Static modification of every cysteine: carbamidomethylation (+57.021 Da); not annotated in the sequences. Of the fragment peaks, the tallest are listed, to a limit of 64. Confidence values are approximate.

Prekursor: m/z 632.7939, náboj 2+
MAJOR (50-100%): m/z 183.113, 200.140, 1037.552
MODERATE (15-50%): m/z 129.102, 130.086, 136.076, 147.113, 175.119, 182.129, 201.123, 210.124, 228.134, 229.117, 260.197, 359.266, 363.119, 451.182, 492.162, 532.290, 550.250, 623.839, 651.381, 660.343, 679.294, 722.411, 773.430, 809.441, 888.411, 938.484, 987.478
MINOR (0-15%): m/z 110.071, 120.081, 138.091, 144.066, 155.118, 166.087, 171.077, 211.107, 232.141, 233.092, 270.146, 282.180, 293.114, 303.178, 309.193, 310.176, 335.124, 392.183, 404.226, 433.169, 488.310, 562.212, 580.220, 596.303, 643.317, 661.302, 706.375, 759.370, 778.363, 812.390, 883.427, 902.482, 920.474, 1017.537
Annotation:
- y1, 175.12
- y2, 303.18
- y5, 660.34
- y6, 773.43
- y7, 902.48
- b3, 363.12
- b4, 492.16
- y5-NH3, 643.32
- a3, 335.12
Peptide: MACEIM[Oxidation]PLQR, probability 0.90
Share of listed intensity explained: 13%
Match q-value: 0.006
Protein's organism: Homo sapiens
Precursor neutral mass: 1263.573 Da
Order not fixed by the main ion series: M1-C3, M6-L8

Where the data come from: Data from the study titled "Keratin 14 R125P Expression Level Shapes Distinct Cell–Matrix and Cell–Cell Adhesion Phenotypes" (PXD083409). Sample organism: Homo sapiens. The sample: material: integrin adhesion complexes from keratinocytes; time: 72 h culture; extract: DTBP-crosslinked integrin adhesion complex isolation, in-gel trypsin digestion. Digestion enzyme: trypsin. Mass spectrometer used: Q Exactive HF.